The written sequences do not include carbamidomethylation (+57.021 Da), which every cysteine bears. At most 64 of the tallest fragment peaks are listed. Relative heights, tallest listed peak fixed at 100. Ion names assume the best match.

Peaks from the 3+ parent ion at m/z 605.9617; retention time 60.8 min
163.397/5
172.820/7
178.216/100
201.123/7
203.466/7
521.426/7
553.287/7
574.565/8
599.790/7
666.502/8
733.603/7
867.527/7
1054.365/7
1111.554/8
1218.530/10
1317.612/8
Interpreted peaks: y8 (1218.53), y9 (1317.61), b2 (201.12)
Call: ISAQVVDYYK(gg)EACR
Est. probability: 0.60

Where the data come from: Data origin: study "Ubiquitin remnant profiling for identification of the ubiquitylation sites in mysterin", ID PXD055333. Biological source: Homo sapiens. The sample: strain: HEK293T; material: cells; extract: K-ε-GG ubiquitin remnant peptide enrichment. Proteins were subjected to digestion with trypsin. MS instrument: Orbitrap Fusion Lumos | fragmentation: HCD.